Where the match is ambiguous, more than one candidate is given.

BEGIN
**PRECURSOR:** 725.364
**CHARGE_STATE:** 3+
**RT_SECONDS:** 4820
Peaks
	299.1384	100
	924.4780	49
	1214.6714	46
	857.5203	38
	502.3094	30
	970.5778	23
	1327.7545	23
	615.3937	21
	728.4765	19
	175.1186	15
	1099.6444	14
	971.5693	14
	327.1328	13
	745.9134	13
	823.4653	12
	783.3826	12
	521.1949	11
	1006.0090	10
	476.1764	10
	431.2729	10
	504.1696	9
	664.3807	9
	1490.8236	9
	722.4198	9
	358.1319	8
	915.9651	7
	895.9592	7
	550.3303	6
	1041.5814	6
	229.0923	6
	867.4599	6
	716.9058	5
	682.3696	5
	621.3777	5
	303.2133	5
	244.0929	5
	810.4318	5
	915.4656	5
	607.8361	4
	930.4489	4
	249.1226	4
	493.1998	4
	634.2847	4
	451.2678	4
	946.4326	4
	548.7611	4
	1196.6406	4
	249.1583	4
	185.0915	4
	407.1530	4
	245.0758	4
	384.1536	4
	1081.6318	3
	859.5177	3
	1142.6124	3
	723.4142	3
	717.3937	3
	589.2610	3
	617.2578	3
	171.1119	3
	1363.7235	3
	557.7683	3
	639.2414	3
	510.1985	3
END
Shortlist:
#1 YYGGNEYIDEIELLAQKR [high, 99%]
Formula: C98H148N24O32
Calculated mass: 2173.0691 Da
Cleavages seen: 16 of 17
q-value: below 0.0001
Residues whose order the peaks leave open: E10-I11
Annotation: 175.12 is y1 | 303.21 is y2 | 431.27 is y3 | 502.31 is y4 | 615.39 is y5 | 728.48 is y6 | 857.52 is y7 | 1099.64 is y9 | 550.33 is y9^2 | 1214.67 is y10 | 607.84 is y10^2 | 1327.75 is y11 | 664.38 is y11^2 | 1490.82 is y12 | 745.91 is y12^2 | 810.43 is y13^2 | 867.46 is y14^2 | 895.96 is y15^2 | 924.48 is y16^2 | 1006.01 is y17^2 | 327.13 is b2 | 384.15 is b3 | 1081.63 is y9-H2O | 915.47 is y16-H2O^2 | 915.97 is y16-NH3^2 | 299.14 is a2 | 229.09 is int(GGN) | 244.09 is int(NE) | 245.08 is int(DE) | 407.15 is int(NEY)

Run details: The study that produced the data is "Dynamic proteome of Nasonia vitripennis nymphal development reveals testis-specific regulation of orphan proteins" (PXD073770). The specimen is from Nasonia vitripennis. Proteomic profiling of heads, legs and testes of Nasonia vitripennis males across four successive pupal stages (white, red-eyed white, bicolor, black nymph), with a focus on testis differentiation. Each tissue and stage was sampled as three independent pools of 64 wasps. The peptides result from digestion with trypsin. Recorded on Q Exactive HF.